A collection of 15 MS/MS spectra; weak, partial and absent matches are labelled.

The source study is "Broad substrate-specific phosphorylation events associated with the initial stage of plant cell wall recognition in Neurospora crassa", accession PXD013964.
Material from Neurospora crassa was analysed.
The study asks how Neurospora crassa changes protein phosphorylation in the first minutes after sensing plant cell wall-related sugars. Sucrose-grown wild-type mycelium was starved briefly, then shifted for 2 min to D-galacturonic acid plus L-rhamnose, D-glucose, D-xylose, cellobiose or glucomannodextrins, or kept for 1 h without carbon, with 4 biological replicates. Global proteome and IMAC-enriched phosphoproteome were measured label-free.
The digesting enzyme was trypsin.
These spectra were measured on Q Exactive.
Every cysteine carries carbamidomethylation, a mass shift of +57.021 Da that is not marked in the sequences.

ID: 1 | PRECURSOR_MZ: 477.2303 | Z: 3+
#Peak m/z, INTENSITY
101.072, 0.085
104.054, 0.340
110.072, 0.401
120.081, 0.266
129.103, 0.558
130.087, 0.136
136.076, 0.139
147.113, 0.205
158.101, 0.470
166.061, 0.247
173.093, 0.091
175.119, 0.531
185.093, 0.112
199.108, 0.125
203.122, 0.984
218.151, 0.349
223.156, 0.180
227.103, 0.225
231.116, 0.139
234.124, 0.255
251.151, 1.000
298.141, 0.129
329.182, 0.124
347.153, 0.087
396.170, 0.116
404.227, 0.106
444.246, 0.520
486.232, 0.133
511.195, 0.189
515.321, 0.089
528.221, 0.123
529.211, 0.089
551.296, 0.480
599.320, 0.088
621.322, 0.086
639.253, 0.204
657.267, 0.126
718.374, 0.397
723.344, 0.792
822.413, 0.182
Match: EFHDQVIDPEAK picked at isotope +2 (probable)
Modifications: none | Chemical formula: C63H94N16O22 | Calculated monoisotopic mass: 1426.6729 Da | Bond coverage: 5 of 11 | Measured neutral mass: 1428.669 Da (M+2 peak) | Order taken from the database: E1-D4, V6-D8, P9-E10
Annotation: 129.103: y1-18, 444.246: y4, 110.072: immonium H, 218.151: y2, 120.081: immonium F, 147.113: y1, 639.253: b5-18, 511.195: b4-18, 130.087: y1-17, 298.141: int(PEA), 657.267: b5, 329.182: y3-18, 528.221: int(FHDQ), 396.170: b3-18, 529.211: b4, 101.072: immonium Q

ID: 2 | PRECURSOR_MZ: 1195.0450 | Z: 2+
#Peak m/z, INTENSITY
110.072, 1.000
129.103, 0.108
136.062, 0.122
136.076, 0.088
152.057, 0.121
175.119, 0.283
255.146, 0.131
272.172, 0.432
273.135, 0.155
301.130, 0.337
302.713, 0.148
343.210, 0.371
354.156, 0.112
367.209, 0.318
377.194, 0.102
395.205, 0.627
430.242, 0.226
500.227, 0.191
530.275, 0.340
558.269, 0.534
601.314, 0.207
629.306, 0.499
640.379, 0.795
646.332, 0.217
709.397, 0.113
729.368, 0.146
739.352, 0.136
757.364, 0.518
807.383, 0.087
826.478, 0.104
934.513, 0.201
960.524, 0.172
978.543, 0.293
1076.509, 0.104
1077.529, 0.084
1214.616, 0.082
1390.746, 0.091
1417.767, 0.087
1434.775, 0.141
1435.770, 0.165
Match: TGVHYAQPYLT[Phospho]PATS[Phospho]PLSAPR picked at isotope +2 (favoured) or TGVHYAQPY[Phospho]LTPATS[Phospho]PLSAPR picked at isotope +2 (outside chance)
Same sequence; the site is what is uncertain.
Measured neutral mass: 2388.075 Da (M+2 peak)
Annotation (top candidate): 110.072: immonium H, 640.379: y6, 395.205: b4, 558.269: b5, 757.364: b7, 629.306: b6, 272.172: y2, 343.210: y3, 530.275: a5, 301.130: int(HY), 367.209: a4, 978.543: y10-98, 175.119: y1, 430.242: y4, 601.314: a6, 500.227: int(HYAQ), 273.135: int(HY-28), 729.368: a7, 739.352: b7-18, 255.146: y2-17, 709.397: y7-98, 1076.509: y10, 377.194: b4-18, 136.076: immonium Y, 807.383: y7

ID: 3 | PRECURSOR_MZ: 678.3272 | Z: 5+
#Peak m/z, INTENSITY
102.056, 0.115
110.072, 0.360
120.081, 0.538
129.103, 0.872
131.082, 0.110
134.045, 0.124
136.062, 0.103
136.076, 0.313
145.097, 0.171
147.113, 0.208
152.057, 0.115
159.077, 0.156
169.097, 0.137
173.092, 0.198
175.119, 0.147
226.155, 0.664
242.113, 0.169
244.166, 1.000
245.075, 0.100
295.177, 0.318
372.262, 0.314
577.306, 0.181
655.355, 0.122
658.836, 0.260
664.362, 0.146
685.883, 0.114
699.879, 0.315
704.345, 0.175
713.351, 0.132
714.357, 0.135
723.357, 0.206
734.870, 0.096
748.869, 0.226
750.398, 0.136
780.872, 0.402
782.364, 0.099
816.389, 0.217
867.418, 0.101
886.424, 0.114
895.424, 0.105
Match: TAS[Phospho]PKPAPPRPASSATGTADEYSYRPYDKPK picked at isotope +1 (probable)
Modifications: phosphorylation on S3 | Chemical formula: C146H225N40O51P | Calculated monoisotopic mass: 3385.5980 Da | Bond coverage: 12 of 30 | Measured neutral mass: 3386.600 Da (M+1 peak) | Order taken from the database: T1-A2, S3-S14, G17-T18, S23-D28
Annotation: 244.166: y2, 129.103: y1-18, 226.155: y2-18, 780.872: y12^2, 699.879: b15-98^2, 372.262: y3, 136.076: immonium Y, 658.836: y10^2, 748.869: b15^2, 816.389: y13^2, 147.113: y1, 723.357: y11^2, 173.092: b2, 577.306: y9^2, 704.345: b14-18^2, 145.097: a2, 242.113: b3-98, 159.077: int(AS), 664.362: b14-98^2, 169.097: int(PA), 750.398: b16-98^2, 714.357: y11-18^2, 713.351: b14^2, 102.056: immonium E, 886.424: y15-18^2, 131.082: int(AS-28), 895.424: y15^2, 245.075: int(DE)

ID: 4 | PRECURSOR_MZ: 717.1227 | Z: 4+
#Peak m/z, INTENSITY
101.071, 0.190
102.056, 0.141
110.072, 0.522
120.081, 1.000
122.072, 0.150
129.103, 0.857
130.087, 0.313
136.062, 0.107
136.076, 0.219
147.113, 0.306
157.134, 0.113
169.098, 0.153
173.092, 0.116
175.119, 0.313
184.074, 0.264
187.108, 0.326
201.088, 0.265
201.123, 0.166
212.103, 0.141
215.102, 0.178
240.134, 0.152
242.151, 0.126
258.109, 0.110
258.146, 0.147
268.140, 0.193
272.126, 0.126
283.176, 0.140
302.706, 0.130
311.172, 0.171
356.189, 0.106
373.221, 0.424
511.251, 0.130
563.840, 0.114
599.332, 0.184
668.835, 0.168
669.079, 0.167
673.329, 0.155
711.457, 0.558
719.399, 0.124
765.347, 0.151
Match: LSS[Phospho]VTFPGGVAEALQEASGGTLPLKPTR picked at isotope +2 (outside chance) or LSSVT[Phospho]FPGGVAEALQEASGGTLPLKPTR picked at isotope +2 (outside chance) or LS[Phospho]SVTFPGGVAEALQEASGGTLPLKPTR picked at isotope +2 (outside chance)
Same sequence; the site is what is uncertain.
Measured neutral mass: 2864.462 Da (M+2 peak)
Annotation (top candidate): 120.081: immonium F, 711.457: y6, 373.221: y3, 175.119: y1, 101.071: immonium Q, 311.172: int(PGGV), 201.123: b2, 102.056: immonium E, 212.103: int(PGG), 511.251: int(PGGVAE), 242.151: y4-18^2, 272.126: int(AEA), 719.399: y14-17^2, 563.840: y11^2, 356.189: y3-17

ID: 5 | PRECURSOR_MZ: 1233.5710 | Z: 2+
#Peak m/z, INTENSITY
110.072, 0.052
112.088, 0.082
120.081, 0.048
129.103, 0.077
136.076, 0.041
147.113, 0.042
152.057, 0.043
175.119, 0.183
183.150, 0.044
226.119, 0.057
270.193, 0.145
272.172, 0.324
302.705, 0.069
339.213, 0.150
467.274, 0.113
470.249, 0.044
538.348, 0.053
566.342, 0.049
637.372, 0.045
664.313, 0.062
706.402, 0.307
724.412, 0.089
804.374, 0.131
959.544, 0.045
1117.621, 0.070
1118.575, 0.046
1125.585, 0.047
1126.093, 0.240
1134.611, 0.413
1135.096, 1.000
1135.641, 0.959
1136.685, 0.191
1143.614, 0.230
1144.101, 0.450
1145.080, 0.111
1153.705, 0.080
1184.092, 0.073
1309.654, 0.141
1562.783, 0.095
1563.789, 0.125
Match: RLS[Phospho]QVAS[Phospho]PGVPNAQAMLNHASR picked at isotope +2 (probable)
Modifications: phosphorylation on S3 and phosphorylation on S7 | Chemical formula: C96H164N34O36P2S | Calculated monoisotopic mass: 2463.1243 Da | Bond coverage: 6 of 21 | Measured neutral mass: 2465.127 Da (M+2 peak) | Order taken from the database: R1-L2, S3-V5, A6-S7, P8-V10, P11-N18, H19-S21
Annotation: 175.119: y1, 339.213: b3-98, 270.193: b2, 1309.654: y12, 804.374: b7-98, 1563.789: y15 M+1, 467.274: b4-98, 1562.783: y15, 112.088: immonium R-17, 664.313: b5, 110.072: immonium H, 566.342: b5-98, 637.372: b6-98, 470.249: y4

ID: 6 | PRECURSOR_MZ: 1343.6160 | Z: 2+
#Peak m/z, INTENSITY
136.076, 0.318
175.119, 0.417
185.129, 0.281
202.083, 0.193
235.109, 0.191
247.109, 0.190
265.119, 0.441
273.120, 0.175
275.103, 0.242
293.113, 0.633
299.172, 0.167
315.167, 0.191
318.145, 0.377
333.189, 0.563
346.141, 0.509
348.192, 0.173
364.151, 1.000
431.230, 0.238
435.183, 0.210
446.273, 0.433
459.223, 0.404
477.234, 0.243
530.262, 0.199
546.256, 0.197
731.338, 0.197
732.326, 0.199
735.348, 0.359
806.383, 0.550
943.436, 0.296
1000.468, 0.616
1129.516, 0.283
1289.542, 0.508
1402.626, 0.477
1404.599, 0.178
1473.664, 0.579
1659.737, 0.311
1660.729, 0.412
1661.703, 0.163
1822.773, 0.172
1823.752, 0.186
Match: EYALANSLYWALCEGHACEISAR picked at isotope +2 (secure)
Modifications: only the fixed ones | Chemical formula: C117H174N32O37S2 | Calculated monoisotopic mass: 2683.2159 Da | Bond coverage: 15 of 22 | Measured neutral mass: 2685.217 Da (M+2 peak) | Order taken from the database: E1-Y2, A5-Y9, C18-E19, S21-A22
Annotation: 364.151: b3, 293.113: b2, 1000.468: y9, 1473.664: y13, 333.189: y3, 806.383: y7, 346.141: b3-18, 1289.542: y11, 1402.626: y12, 265.119: a2, 446.273: y4, 175.119: y1, 1660.729: y14 M+1, 459.223: b4-18, 735.348: y6, 136.076: immonium Y, 1659.737: y14, 943.436: y8, 1129.516: y10, 185.129: int(AL), 477.234: b4, 275.103: b2-18, 732.326: b7-17, 530.262: b5-18, 731.338: b7-18, 202.083: int(NS), 315.167: int(NSL), 235.109: int(YA), 273.120: int(ANS), 348.192: int(YAL), 299.172: int(LAN)

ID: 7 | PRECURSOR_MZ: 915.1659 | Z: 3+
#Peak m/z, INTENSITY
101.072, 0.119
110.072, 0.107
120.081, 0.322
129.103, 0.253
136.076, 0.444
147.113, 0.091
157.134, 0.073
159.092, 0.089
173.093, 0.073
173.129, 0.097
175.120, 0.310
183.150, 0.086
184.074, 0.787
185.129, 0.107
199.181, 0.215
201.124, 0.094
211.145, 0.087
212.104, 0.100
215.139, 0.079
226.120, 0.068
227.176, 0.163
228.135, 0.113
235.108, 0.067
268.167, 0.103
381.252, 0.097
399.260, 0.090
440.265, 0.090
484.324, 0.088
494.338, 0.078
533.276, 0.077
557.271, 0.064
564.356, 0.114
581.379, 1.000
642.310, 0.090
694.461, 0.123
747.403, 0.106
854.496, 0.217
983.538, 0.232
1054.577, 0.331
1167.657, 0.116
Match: LIATLSTPSETVQYAIAECLPPLVR picked at isotope +1 (probable)
Modifications: only the fixed ones | Chemical formula: C123H204N30O38S | Calculated monoisotopic mass: 2741.4674 Da | Bond coverage: 10 of 24 | Measured neutral mass: 2742.476 Da (M+1 peak) | Order taken from the database: A3-T4, L5-A15, P22-V24
Annotation: 581.379: y5, 136.076: immonium Y, 1054.577: y9, 175.120: y1, 983.538: y8, 854.496: y7, 199.181: a2, 227.176: b2, 694.461: y6, 101.072: immonium Q, 1167.657: y10, 564.356: y5-17, 228.135: int(VQ), 185.129: int(IA), 381.252: b4-18, 173.129: int(LS-28), 201.124: int(LS), 642.310: int(PSETVQ), 399.260: b4, 484.324: y4, 211.145: int(LP), 183.150: int(LP-28), 215.139: int(TL), 494.338: b5-18, 173.093: int(AT), 157.134: int(IA-28), 235.108: int(YA)

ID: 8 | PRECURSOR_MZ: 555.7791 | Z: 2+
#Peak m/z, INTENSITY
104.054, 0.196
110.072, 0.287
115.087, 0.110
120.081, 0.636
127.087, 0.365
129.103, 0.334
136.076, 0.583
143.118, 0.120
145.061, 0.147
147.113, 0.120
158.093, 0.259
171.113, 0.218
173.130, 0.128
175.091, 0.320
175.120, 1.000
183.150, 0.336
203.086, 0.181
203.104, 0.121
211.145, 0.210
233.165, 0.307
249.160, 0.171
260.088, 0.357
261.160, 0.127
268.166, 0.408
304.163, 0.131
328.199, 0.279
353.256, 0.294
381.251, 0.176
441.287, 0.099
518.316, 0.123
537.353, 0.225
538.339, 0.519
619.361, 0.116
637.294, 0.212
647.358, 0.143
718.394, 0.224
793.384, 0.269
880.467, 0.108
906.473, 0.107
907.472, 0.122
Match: AMLGVGFEER picked at isotope +2 (secure)
Modifications: none | Chemical formula: C48H77N13O15S | Calculated monoisotopic mass: 1107.5383 Da | Bond coverage: 5 of 9 | Measured neutral mass: 1109.544 Da (M+2 peak) | Order taken from the database: A1-M2, G4-V5, G6-E8
Annotation: 175.120: y1, 120.081: immonium F, 175.091: a2, 793.384: y7, 158.093: y1-17, 637.294: y5, 104.054: immonium M, 203.086: b2, 304.163: y2, 907.472: y8 M+1, 906.473: y8

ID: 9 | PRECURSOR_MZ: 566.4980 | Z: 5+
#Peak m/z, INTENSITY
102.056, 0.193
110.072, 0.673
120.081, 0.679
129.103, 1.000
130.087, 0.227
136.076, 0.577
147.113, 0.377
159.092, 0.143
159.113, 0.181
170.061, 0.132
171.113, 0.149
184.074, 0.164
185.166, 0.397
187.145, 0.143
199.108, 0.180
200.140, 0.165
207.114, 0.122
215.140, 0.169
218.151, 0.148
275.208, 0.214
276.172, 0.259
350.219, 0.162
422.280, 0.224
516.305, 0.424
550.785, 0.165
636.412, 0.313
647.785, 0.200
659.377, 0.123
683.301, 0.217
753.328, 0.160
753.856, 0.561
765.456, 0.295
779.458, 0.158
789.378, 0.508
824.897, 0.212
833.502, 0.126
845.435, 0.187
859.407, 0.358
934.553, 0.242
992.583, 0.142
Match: VLHIDRNDHYGGEAASVNLETLFKK picked at isotope +2 (probable)
Modifications: none | Chemical formula: C125H196N36O39 | Calculated monoisotopic mass: 2825.4460 Da | Bond coverage: 11 of 24 | Measured neutral mass: 2827.454 Da (M+2 peak) | Order taken from the database: V1-H3, I4-H9, Y10-E13, S16-V17, N18-L19, T21-L22
Annotation: 129.103: y1-18, 120.081: immonium F, 110.072: immonium H, 136.076: immonium Y, 753.856: b13^2, 789.378: b14^2, 185.166: a2, 147.113: y1, 859.407: b16-18^2, 636.412: y5, 765.456: y6, 276.172: int(FK), 130.087: y1-17, 422.280: y3, 275.208: y2, 824.897: b15^2, 102.056: immonium E, 215.140: int(TL), 550.785: b9^2, 350.219: b3, 187.145: int(TL-28), 992.583: y8

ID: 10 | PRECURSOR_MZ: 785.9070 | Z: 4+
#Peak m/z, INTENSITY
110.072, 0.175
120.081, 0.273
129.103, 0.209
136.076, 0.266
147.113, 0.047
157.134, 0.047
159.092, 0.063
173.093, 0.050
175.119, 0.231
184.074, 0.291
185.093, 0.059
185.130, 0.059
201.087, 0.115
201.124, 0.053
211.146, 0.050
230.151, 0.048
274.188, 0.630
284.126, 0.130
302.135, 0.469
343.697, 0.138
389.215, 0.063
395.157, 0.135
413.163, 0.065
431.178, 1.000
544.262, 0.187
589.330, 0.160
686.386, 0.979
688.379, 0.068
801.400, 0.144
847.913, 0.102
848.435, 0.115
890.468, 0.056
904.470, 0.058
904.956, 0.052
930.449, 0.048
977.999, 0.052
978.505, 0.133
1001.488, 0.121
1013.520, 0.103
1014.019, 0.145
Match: KSQAMLNSIDDLLQHLFALAEDPSIDVR picked at isotope +1 (uncertain) or KSQAMLN[Deamidated]SIDDLLQHLFALAEDPSIDVR (outside chance) or KSQAMLNSIDDLLQ[Deamidated]HLFALAEDPSIDVR (outside chance) or KSQ[Deamidated]AMLNSIDDLLQHLFALAEDPSIDVR (outside chance)
Deamidation and a 13C precursor both add about 1 Da.
Measured neutral mass: 3139.599 Da (M+1 peak)
Annotation (top candidate): 431.178: int(SIDD), 686.386: y6, 274.188: y2, 120.081: immonium F, 175.119: y1, 110.072: immonium H, 589.330: y5, 1014.019: b18^2 M+1, 801.400: y7, 343.697: y6^2, 978.505: b17^2 M+1, 1001.488: y9, 201.087: int(AE), 1013.520: b18^2, 413.163: int(AEDP), 389.215: y3, 185.093: int(PS), 185.130: int(AL), 904.470: b16^2, 201.124: int(SI), 977.999: b17^2, 173.093: int(AE-28), 930.449: y8, 157.134: int(AL-28)

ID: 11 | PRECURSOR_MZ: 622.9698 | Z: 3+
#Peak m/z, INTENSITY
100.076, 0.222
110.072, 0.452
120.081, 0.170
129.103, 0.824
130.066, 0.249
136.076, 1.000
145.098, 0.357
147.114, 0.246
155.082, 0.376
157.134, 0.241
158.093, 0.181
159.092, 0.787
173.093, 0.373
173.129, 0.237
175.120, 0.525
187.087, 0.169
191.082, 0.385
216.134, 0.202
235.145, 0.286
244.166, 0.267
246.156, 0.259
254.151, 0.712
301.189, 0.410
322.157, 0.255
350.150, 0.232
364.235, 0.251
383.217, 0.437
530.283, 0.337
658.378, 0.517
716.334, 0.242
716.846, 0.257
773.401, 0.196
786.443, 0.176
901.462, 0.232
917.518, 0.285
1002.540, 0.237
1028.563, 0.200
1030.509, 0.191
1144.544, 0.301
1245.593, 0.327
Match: ATVYWTNEQDKFHAR picked at isotope +1 (secure)
Modifications: none | Chemical formula: C84H120N24O25 | Calculated monoisotopic mass: 1864.8856 Da | Bond coverage: 12 of 14 | Measured neutral mass: 1865.888 Da (M+1 peak) | Order taken from the database: A1-T2, V3-Y4
Annotation: 136.076: immonium Y, 159.092: immonium W, 254.151: b3-18, 175.120: y1, 658.378: y5, 110.072: immonium H, 383.217: y3, 155.082: b2-18, 173.093: b2, 145.098: a2, 530.283: y4, 1245.593: y10, 1144.544: y9, 244.166: a3, 246.156: y2, 322.157: int(YW-28), 716.334: y11^2, 350.150: int(YW), 901.462: y7, 773.401: y6, 1030.509: y8, 158.093: y1-17, 120.081: immonium F

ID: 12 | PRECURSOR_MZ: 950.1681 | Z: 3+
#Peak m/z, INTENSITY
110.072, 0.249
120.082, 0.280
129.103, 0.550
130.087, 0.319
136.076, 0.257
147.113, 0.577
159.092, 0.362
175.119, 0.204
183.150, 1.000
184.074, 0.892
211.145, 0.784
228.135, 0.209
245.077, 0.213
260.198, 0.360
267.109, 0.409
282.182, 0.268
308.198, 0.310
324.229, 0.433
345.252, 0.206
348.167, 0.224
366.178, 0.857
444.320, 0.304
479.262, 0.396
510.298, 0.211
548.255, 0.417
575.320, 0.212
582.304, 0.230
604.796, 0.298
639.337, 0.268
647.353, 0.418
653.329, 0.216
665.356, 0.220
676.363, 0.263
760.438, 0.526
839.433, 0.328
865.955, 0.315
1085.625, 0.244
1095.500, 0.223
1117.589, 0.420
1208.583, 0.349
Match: EHVLPALIDEPPILEDQVYTWEIK picked at isotope +1 (probable)
Modifications: none | Chemical formula: C133H203N29O40 | Calculated monoisotopic mass: 2846.4742 Da | Bond coverage: 11 of 23 | Measured neutral mass: 2847.482 Da (M+1 peak) | Order taken from the database: E1-H2, P5-A6, I8-E10, P11-V18, W21-E22
Annotation: 183.150: int(LP-28), 366.178: b3, 211.145: int(LP), 147.113: y1, 129.103: y1-18, 760.438: b7, 324.229: int(PIL), 1117.589: b10, 647.353: b6, 267.109: b2, 479.262: b4, 159.092: immonium W, 260.198: y2, 839.433: y6, 130.087: y1-17, 865.955: y14^2, 308.198: int(PPI), 282.182: int(LPA), 639.337: int(PALIDE), 676.363: y5, 136.076: immonium Y, 110.072: immonium H, 348.167: b3-18, 665.356: int(PPILED), 245.077: int(DE), 575.320: y4, 228.135: int(QV)

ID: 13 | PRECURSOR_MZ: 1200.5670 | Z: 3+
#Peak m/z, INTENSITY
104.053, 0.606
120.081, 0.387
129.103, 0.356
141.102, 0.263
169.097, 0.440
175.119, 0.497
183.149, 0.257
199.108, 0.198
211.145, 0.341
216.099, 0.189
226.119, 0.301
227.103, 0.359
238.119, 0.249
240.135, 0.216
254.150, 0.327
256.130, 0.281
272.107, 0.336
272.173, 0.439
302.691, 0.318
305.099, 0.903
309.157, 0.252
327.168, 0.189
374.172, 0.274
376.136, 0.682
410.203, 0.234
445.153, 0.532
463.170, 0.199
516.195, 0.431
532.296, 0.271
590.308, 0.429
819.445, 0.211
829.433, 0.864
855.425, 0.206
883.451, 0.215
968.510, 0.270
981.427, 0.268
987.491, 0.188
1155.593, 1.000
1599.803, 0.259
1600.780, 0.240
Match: TLS[Phospho]QNTLDIPYSASPGTATPEFAPASAPAAPNGFR picked at isotope +2 (outside chance) or TLSQNT[Phospho]LDIPYSASPGTATPEFAPASAPAAPNGFR picked at isotope +2 (outside chance) or T[Phospho]LSQNTLDIPYSASPGTATPEFAPASAPAAPNGFR picked at isotope +2 (outside chance)
Same sequence; the site is what is uncertain.
Measured neutral mass: 3598.679 Da (M+2 peak)
Annotation (top candidate): 1155.593: y12, 829.433: y8, 175.119: y1, 590.308: y5, 120.081: immonium F, 256.130: int(ASP), 374.172: int(PEF), 968.510: b9-98, 1599.803: y16, 238.119: int(ASP-18), 240.135: int(APA), 883.451: y9-17, 855.425: b8-98, 327.168: int(PGTA), 987.491: y10

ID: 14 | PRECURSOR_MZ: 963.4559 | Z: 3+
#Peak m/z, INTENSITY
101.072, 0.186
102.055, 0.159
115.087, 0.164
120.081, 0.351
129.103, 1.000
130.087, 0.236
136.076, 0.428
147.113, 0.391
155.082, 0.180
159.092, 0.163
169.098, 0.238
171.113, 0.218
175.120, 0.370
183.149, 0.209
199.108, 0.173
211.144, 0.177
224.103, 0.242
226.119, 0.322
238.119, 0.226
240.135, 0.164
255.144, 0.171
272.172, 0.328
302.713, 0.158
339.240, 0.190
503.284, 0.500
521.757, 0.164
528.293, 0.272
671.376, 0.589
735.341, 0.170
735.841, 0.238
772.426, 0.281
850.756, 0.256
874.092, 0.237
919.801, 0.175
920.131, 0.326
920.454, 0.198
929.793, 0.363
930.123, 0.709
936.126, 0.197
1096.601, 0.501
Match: LGSGPTEAEEWPLKS[Phospho]EPGAVTPAPSATK picked at isotope +1 (uncertain) or LGS[Phospho]GPTEAEEWPLKSEPGAVTPAPSATK picked at isotope +1 (outside chance) or LGSGPT[Phospho]EAEEWPLKSEPGAVTPAPSATK picked at isotope +1 (outside chance)
Same sequence; the site is what is uncertain.
Measured neutral mass: 2887.346 Da (M+1 peak)
Annotation (top candidate): 129.103: y1-18, 671.376: y7, 1096.601: y12, 503.284: y5, 147.113: y1, 226.119: int(PGA), 772.426: y8, 130.087: y1-17, 171.113: b2, 339.240: int(PLK), 240.135: b3-18, 159.092: immonium W, 102.055: immonium E

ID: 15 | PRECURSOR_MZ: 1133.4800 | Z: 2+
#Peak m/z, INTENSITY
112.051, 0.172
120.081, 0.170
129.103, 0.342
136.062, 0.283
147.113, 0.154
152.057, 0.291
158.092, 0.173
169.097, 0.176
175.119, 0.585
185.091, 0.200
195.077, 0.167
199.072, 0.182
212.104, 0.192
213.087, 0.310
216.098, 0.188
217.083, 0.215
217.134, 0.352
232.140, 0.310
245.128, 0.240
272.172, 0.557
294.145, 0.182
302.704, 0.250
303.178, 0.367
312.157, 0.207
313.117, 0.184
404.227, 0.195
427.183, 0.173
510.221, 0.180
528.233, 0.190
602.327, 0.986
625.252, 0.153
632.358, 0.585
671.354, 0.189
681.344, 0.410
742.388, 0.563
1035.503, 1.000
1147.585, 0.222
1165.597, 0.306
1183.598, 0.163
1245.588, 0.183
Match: ETVDT[Phospho]NPFPSSAVAS[Phospho]PTTAGR picked at isotope +1 (uncertain) or ETVDTNPFPSS[Phospho]AVAS[Phospho]PTTAGR picked at isotope +1 (outside chance) or ETVDTNPFPS[Phospho]SAVAS[Phospho]PTTAGR picked at isotope +1 (outside chance) or ET[Phospho]VDTNPFPSSAVAS[Phospho]PTTAGR picked at isotope +1 (outside chance)
Same sequence; the site is what is uncertain.
Measured neutral mass: 2264.945 Da (M+1 peak)
Annotation (top candidate): 602.327: y6, 175.119: y1, 742.388: y8-98, 303.178: y3, 232.140: y2, 213.087: b2-18, 312.157: b3-18, 404.227: y4, 528.233: b5-98, 671.354: y7-98, 158.092: y1-17, 427.183: b4-18, 120.081: immonium F, 1183.598: y13-98